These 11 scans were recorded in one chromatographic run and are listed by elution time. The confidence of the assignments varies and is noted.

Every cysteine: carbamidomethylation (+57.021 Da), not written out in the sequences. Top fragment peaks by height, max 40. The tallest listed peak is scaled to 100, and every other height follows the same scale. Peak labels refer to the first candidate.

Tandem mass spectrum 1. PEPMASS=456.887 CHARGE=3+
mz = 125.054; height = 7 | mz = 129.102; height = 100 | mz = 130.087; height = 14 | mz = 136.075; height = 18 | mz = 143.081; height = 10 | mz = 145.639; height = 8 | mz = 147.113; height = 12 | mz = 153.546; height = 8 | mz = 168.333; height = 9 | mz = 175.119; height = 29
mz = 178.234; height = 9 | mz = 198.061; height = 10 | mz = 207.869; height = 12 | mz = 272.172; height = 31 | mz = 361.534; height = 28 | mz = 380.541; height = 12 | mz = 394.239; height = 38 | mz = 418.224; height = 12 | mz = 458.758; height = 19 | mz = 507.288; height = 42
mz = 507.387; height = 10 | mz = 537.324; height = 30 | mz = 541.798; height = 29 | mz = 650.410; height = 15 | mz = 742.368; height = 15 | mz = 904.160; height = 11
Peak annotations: {"175.119": "y1 +R", "272.172": "y2 +P", "537.324": "y4 +HK", "650.410": "y5 +L", "394.239": "y6++ +H", "458.758": "y7++ +E", "507.288": "y8++ +P", "541.798": "y9-H3PO4++"}
Candidate: STS(ph)PEHLHKPR, 95%
Species: Mus musculus

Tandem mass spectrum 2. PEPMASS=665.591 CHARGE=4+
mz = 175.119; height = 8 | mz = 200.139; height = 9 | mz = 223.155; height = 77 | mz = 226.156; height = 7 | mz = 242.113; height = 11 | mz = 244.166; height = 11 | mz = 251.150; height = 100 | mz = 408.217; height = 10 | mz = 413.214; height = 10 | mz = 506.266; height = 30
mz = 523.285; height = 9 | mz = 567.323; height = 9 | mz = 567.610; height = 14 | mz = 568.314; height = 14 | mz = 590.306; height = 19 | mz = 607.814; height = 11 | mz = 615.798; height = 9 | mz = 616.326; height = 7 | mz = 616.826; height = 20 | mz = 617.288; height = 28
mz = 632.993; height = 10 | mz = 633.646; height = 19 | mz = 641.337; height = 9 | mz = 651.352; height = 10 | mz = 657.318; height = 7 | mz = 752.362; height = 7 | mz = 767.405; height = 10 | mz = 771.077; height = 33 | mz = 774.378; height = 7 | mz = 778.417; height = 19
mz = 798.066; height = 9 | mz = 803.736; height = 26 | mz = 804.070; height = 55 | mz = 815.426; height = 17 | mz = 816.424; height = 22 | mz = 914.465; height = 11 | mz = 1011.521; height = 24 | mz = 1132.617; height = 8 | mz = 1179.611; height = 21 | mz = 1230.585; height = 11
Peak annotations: {"413.214": "y3 +HEK", "914.465": "y9", "1011.521": "y10 +P", "506.266": "y10++", "1179.611": "y12 +PA", "590.306": "y12++", "767.405": "y15++ +PEK", "803.736": "y23+++", "251.150": "b2 +HL", "223.155": "a2", "226.156": "internal KP", "242.113": "internal PGS", "523.285": "internal PEKPA", "804.070": "y23+++ M+1"}
Candidate: HLPGS(ph)PSIRTPEKPAPGSATGKHEK, 60%; HLPGSPSIRT(ph)PEKPAPGSATGKHEK, 15%; HLPGSPS(ph)IRTPEKPAPGSATGKHEK, 10%
The peaks do not settle the modification site.
Species: Mus musculus

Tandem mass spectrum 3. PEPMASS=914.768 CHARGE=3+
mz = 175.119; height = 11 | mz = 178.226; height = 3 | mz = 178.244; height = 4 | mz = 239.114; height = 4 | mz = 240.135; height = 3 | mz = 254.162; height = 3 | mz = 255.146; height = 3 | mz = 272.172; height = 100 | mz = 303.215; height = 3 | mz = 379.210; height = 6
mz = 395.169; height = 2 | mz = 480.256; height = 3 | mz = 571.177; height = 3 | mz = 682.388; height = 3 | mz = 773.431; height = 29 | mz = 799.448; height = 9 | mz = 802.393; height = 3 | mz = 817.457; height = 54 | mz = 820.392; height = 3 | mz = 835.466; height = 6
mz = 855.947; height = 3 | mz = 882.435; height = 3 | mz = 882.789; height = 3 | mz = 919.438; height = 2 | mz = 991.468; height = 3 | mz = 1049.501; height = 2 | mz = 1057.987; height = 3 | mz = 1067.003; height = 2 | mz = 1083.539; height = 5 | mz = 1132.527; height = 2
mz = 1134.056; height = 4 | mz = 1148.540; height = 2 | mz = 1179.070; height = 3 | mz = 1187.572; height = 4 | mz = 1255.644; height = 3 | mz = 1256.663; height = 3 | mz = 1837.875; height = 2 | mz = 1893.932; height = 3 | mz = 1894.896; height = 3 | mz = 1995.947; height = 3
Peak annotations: {"175.119": "y1 +R", "272.172": "y2 +P", "379.210": "b3 +LQH", "480.256": "b4 +T", "820.392": "b8", "254.162": "y2-H2O", "255.146": "y2-NH3", "802.393": "b8-H2O", "239.114": "internal HT"}
Candidate: LQHTGPADDGATRS(ph)PSIDSIQKDPR, 65%; LQHTGPADDGATRSPSIDS(ph)IQKDPR, 10%; LQHTGPADDGAT(ph)RSPSIDSIQKDPR, 5%; LQHTGPADDGATRSPS(ph)IDSIQKDPR, 5%
The peaks do not settle the modification site.
Species: Mus musculus

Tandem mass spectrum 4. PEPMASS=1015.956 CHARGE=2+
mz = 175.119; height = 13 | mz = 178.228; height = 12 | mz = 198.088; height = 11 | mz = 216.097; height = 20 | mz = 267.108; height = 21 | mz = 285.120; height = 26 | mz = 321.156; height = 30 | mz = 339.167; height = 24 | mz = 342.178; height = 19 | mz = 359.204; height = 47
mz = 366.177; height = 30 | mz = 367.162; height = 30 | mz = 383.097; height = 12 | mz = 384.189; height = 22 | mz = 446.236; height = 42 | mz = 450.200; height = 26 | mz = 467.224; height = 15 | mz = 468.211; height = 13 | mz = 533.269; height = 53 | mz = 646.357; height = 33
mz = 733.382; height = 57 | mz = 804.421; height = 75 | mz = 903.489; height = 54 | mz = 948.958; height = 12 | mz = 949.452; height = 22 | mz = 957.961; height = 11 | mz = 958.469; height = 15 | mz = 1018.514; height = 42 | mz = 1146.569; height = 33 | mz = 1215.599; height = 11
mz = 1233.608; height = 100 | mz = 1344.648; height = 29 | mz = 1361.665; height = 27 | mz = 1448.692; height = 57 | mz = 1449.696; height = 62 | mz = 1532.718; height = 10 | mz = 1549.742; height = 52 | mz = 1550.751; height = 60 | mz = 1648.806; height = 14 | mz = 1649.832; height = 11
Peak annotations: {"175.119": "y1 +R", "359.204": "y3 +PS", "446.236": "y4 +S", "533.269": "y5 +S", "646.357": "y6 +L", "733.382": "y7 +S", "804.421": "y8 +A", "903.489": "y9 +V", "1018.514": "y10 +D", "1146.569": "y11 +Q", "1233.608": "y12 +S", "1361.665": "y13 +Q", "1448.692": "y14 +S", "1549.742": "y15 +T", "1648.806": "y16 +V", "216.097": "b2 +QS", "383.097": "b3 +S(ph)", "342.178": "y3-NH3", "1215.599": "y12-H2O", "1344.648": "y13-NH3", "1532.718": "y15-NH3", "198.088": "b2-H2O", "285.120": "b3-H3PO4", "384.189": "b4-H3PO4", "1449.696": "y14 M+1", "1550.751": "y15 M+1"}
Candidate: QSS(ph)VTSQSQDVASLSSPSR, 75%; QS(ph)SVTSQSQDVASLSSPSR, 20%
The peaks do not settle the modification site.
Species: Mus musculus

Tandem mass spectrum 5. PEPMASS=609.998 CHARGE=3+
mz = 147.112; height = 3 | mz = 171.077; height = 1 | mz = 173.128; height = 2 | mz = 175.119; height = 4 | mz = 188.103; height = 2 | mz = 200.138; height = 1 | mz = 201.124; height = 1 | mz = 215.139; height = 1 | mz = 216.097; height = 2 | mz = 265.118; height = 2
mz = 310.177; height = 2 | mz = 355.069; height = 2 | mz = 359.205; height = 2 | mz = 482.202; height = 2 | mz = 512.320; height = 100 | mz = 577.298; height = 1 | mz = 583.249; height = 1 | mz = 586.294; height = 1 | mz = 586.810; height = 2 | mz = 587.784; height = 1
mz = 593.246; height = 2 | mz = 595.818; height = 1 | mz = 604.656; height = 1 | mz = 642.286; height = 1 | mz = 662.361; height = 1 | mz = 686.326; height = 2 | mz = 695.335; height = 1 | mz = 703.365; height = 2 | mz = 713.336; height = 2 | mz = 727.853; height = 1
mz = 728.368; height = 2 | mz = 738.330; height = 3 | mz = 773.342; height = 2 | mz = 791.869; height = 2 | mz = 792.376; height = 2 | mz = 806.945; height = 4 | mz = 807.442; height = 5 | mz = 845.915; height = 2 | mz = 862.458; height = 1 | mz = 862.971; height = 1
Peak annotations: {"147.112": "y1 +K", "310.177": "y2 +Y", "806.945": "y14++", "216.097": "b2 +NT", "703.365": "b13++", "642.286": "b6-H2O", "587.784": "b11-NH3++", "188.103": "a2", "807.442": "y14++ M+1"}
Candidate: NTSSNRPLSPHLTIYK, 90%
Species: Mus musculus

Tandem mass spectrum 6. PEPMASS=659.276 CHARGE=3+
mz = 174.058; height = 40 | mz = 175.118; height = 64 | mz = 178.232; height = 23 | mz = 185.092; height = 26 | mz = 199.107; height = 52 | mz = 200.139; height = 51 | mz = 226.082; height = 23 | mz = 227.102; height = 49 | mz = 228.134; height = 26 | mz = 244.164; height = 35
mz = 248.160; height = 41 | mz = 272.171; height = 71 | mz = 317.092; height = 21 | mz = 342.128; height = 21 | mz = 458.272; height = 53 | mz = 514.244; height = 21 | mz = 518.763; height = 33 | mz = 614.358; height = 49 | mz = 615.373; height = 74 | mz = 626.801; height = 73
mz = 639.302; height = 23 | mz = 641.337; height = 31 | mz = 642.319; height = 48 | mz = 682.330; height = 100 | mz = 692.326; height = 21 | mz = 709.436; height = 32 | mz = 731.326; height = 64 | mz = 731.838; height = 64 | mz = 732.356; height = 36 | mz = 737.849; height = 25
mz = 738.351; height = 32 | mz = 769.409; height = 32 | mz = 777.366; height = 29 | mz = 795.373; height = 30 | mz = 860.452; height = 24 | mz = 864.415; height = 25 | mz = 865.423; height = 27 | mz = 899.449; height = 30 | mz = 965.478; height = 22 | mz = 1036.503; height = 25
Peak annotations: {"175.118": "y1 +R", "272.171": "y2 +P", "458.272": "y4 +SV", "614.358": "y6 +GV", "731.326": "y13++", "174.058": "b1 +(ac)-M", "899.449": "y9-H3PO4", "1036.503": "y10-H3PO4", "518.763": "y10-H3PO4++", "682.330": "y13-H3PO4++", "795.373": "y15-H3PO4++", "342.128": "internal DPE"}
Candidate: (ac)-MDPEPTEHS(ph)TDGVSVPR, 65%; (ac)-MDPEPTEHST(ph)DGVSVPR, 35%
The peaks do not settle the modification site.
Species: Mus musculus

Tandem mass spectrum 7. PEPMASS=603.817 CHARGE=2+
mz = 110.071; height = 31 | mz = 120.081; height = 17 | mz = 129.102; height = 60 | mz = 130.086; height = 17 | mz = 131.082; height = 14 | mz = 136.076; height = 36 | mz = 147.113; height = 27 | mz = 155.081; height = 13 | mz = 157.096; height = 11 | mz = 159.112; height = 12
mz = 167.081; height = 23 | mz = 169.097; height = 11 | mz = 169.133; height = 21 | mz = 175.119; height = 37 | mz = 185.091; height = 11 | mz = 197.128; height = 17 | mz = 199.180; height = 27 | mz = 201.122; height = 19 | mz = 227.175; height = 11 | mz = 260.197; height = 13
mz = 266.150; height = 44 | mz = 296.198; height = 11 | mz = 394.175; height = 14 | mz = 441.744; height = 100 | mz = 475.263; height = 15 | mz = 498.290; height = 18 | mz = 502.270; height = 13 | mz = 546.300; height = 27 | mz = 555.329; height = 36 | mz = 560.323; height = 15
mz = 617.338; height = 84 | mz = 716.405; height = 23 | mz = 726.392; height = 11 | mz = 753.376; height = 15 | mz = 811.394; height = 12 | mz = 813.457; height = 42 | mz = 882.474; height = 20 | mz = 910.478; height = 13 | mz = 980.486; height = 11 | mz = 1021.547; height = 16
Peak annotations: {"175.119": "y1 +R", "475.263": "y5", "546.300": "y6 +A", "617.338": "y7 +A", "716.405": "y8 +V", "813.457": "y9 +P", "227.175": "b2 +LL", "394.175": "b3 +S(ph)", "882.474": "y10-H3PO4", "441.744": "y10-H3PO4++", "498.290": "y11-H3PO4++", "296.198": "b3-H3PO4", "199.180": "a2", "169.133": "internal PV-CO", "197.128": "internal PV"}
Candidate: LLS(ph)PVAAASAAR, 99%
Species: Mus musculus

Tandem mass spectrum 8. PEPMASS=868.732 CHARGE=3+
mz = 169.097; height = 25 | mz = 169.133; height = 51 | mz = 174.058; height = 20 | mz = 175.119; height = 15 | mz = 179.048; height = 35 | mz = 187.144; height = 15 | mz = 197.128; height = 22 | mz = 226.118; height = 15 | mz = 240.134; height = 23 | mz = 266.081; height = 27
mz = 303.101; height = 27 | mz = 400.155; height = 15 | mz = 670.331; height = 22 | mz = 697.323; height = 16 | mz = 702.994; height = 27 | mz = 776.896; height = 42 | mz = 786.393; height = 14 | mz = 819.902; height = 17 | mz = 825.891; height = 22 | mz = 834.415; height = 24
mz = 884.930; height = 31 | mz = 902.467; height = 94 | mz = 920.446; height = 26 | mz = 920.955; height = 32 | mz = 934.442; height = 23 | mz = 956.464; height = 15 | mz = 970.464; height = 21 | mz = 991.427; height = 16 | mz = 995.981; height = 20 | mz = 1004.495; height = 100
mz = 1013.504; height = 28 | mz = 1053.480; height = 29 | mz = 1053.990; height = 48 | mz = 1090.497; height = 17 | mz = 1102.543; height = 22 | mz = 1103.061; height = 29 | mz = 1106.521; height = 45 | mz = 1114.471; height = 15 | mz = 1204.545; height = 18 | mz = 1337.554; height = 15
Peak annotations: {"175.119": "y1 +R", "902.467": "y9", "825.891": "y16++", "1053.480": "y21++", "174.058": "b1 +(ac)-M", "303.101": "b2 +E", "400.155": "b3 +P", "776.896": "y16-H3PO4++", "834.415": "y17-H3PO4++", "884.930": "y18-H3PO4++", "920.446": "y19-H3PO4++", "1004.495": "y21-H3PO4++", "1102.543": "y23-H3PO4++", "169.097": "internal PA", "169.133": "internal PV-CO", "197.128": "internal PV", "240.134": "internal PAA", "920.955": "y19-H3PO4++ M+1", "1053.990": "y21++ M+1"}
Candidate: (ac)-MEPVPAATDGGERPAT(ph)PSGLSASQR, 90%
Species: Mus musculus

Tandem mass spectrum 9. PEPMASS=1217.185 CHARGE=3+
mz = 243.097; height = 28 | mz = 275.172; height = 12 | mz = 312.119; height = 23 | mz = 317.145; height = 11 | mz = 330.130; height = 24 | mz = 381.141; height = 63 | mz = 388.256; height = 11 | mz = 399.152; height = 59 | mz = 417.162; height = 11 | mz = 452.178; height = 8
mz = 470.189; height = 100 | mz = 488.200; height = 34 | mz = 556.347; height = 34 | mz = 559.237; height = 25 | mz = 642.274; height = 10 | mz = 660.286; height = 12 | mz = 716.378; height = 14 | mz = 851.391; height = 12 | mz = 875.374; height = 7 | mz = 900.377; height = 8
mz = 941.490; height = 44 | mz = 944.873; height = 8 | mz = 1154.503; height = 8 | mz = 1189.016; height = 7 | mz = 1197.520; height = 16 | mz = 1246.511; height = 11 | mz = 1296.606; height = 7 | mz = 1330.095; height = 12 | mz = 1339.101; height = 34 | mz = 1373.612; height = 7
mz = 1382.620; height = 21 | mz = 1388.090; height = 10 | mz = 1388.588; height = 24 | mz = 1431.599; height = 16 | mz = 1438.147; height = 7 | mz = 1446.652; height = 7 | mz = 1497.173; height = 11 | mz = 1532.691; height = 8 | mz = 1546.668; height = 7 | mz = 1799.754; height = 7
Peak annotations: {"275.172": "y3 +GAK", "388.256": "y4 +L", "556.347": "y6 +PA", "716.378": "y7 +C", "941.490": "y10 +PGA"}
Candidate: AESSAATQS(ph)PSVSSSSSGAEPSALGGGGGS(ph)PGACPALGAK, 25%; AESS(ph)AATQSPSVSSSSSGAEPSALGGGGGS(ph)PGACPALGAK, 10%; AES(ph)SAATQSPSVSSSSSGAEPSALGGGGGS(ph)PGACPALGAK, 10%; AESSAAT(ph)QSPSVSSSSSGAEPSALGGGGGS(ph)PGACPALGAK, 5%
The peaks do not settle the modification site.

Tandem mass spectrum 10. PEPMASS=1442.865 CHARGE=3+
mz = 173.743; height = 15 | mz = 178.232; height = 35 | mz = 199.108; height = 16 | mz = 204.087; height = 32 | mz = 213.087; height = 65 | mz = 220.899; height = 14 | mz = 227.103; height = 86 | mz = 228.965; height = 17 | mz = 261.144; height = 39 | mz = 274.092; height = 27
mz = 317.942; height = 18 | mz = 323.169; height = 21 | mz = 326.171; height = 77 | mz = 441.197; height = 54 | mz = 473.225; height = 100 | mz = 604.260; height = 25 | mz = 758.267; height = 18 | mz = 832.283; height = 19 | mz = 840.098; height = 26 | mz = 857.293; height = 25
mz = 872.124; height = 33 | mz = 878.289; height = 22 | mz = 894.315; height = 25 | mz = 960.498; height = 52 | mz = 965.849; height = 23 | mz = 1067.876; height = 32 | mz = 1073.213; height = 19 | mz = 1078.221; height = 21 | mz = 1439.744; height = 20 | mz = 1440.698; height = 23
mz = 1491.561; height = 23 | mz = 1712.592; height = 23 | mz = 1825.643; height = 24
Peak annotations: {"261.144": "y2 +LE", "473.225": "y4 +PD", "604.260": "y5 +M", "894.315": "b7", "1712.592": "b15", "1825.643": "b16 +L", "326.171": "internal DLP", "441.197": "internal PEVD"}
Candidate: FSEM(ox)MDHMGGDEDVDLPEVDGADDDSQDS(ph)DDEKMPDLE, 30%; FSEM(ox)MDHMGGDEDVDLPEVDGADDDS(ph)QDSDDEKMPDLE, 15%; FSEMM(ox)DHMGGDEDVDLPEVDGADDDS(ph)QDSDDEKMPDLE, 15%
The peaks do not settle the modification site.

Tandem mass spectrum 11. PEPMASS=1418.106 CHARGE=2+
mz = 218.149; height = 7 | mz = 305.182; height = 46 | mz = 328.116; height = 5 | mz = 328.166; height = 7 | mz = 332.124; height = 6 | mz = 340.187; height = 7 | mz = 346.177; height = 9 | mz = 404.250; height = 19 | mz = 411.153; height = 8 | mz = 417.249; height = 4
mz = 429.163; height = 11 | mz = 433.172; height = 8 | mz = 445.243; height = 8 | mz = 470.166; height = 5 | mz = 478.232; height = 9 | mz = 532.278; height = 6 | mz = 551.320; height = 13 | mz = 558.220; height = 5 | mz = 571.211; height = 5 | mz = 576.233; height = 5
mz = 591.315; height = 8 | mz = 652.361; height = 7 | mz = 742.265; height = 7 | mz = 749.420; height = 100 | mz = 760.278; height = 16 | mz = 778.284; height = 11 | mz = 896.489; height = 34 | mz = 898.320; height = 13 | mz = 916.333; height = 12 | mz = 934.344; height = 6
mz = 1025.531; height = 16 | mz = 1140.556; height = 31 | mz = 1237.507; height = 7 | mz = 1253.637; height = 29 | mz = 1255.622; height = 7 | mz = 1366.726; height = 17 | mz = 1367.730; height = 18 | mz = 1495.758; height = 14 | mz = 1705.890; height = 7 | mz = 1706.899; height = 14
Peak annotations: {"218.149": "y2 +AK", "305.182": "y3 +S", "404.250": "y4 +V", "551.320": "y5 +F", "652.361": "y6 +T", "749.420": "y7 +P", "896.489": "y8 +F", "1025.531": "y9 +E", "1140.556": "y10 +D", "1253.637": "y11 +I", "1366.726": "y12 +I", "1495.758": "y13 +E", "1705.890": "y15 +PI", "328.116": "b3-H2O", "429.163": "b4-H2O", "576.233": "b5-H2O", "778.284": "b7-H2O", "328.166": "internal FPT-H2O", "340.187": "internal PIE", "346.177": "internal FPT", "445.243": "internal PTFV", "532.278": "internal PTFVS", "1367.730": "y12 M+1"}
Candidate: ESETFSDS(ph)S(ph)PIEIIDEFPTFVSAK, 30%; ESETFS(ph)DSS(ph)PIEIIDEFPTFVSAK, 30%; ES(ph)ETFSDSS(ph)PIEIIDEFPTFVSAK, 10%; ESET(ph)FSDSS(ph)PIEIIDEFPTFVSAK, 10%
The peaks do not settle the modification site.
Species: Mus musculus

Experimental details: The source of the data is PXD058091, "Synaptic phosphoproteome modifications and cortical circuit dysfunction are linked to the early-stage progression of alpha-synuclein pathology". Sample species: Mus musculus. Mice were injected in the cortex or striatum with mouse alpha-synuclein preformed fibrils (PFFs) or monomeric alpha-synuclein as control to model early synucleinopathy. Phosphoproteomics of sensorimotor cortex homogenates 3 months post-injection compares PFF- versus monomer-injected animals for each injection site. The sample: strain: C57; material: sensorimotor cortex homogenate; treatment: monomeric alpha-synuclein (control); time: 3 months post-injection; extract: phosphopeptide enrichment (PolyMAC). Enzyme used for proteolysis: trypsin. The mass spectrometer used was Orbitrap Fusion Lumos, with HCD as the fragmentation method.